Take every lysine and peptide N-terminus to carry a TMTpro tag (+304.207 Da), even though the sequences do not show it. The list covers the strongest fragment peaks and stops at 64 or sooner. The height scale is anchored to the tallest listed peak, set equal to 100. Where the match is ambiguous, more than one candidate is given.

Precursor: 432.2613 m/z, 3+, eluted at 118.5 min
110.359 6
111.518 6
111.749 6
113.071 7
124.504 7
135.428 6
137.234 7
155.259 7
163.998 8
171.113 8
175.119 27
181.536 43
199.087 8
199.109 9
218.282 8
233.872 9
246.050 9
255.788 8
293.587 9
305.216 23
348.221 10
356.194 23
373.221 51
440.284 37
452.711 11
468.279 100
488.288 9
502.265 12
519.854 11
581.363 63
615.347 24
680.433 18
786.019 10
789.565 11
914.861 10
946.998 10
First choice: YIVIEPTR
Confidence: near certain
Precursor mass error: +0.3 ppm; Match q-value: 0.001; Organism: Mus musculus
Annotation: 171.113 internal PT-CO, 175.119 y1, 199.109 internal PT, 305.216 tag ion, 356.194 y3-NH3, 373.221 y3, 440.284 a1, 468.279 b1, 502.265 y4, 581.363 b2, 615.347 y5, 680.433 b3

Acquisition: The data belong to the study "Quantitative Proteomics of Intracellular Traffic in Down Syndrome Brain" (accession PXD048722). Sample origin: Mus musculus. Sample details: strain: Ts65Dn x B6C3F1 offspring; material: cerebral cortex synaptic fraction; extract: Triton-insoluble synaptic fraction. The protein sample was treated with trypsin for digestion. The instrument in this experiment was Orbitrap Fusion.